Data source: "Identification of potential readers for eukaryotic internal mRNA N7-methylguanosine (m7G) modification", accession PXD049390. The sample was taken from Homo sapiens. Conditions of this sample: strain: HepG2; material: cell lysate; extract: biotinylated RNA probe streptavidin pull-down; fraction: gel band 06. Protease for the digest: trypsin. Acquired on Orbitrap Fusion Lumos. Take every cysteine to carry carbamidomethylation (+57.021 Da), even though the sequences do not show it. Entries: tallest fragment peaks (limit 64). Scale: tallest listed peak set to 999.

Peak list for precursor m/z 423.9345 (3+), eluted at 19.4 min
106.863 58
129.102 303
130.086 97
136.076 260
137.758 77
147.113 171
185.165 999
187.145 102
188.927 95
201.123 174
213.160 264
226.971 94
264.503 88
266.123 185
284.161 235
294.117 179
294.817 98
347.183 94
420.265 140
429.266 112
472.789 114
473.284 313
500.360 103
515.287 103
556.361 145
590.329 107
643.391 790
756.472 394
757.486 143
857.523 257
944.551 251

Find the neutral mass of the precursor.
1268.782 Da = 3 × (m/z − 1.00728).

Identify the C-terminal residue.
Lysine (K)

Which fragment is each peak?
m/z 129.102: y1-H2O
m/z 130.086: y1-NH3
m/z 147.113: y1
m/z 185.165: a2
m/z 201.123: internal-LS
m/z 213.160: b2
m/z 420.265: y8-H2O++
m/z 429.266: y8++
m/z 472.789: y9++
m/z 556.361: y5
m/z 643.391: y6
m/z 756.472: y7
m/z 857.523: y8
m/z 944.551: y9

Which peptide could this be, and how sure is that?
LVLSTLSGRPVK (99%)

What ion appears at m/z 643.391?
m/z 643.391, ion y6, the last 6 residues (SGRPVK), charge 1+.

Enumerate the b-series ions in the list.
b2.

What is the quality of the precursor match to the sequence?
Theoretical m/z = 423.9345, thus error = 0.0 ppm.

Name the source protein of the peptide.
RNA 3'-terminal phosphate cyclase-like protein (RCL1, Q9Y2P8), residues 20 to 31.